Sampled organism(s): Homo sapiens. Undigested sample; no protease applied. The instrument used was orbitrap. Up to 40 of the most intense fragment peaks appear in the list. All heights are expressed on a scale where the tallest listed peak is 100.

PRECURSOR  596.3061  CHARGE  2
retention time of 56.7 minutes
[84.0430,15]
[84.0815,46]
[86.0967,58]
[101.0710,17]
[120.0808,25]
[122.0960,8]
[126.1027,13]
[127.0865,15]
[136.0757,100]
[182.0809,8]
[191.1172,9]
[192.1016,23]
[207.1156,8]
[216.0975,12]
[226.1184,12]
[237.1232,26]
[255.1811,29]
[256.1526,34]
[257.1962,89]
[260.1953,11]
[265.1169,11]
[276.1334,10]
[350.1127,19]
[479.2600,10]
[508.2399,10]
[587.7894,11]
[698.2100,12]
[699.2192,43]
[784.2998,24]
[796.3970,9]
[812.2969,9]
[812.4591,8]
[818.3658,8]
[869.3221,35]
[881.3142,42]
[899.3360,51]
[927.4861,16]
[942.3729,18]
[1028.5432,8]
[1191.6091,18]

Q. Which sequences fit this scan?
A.
- YTDKYFNKL: 99%

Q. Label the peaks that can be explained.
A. 84.0815 (K-NH3 immonium) | 86.0967 (L/I immonium) | 120.0808 (F immonium) | 136.0757 (Y immonium) | 237.1232 (a2) | 260.1953 (y2) | 265.1169 (b2) | 508.2399 (b4) | 587.7894 (prec-NH3++) | 812.4591 (y6) | 818.3658 (b6) | 927.4861 (y7) | 1028.5432 (y8)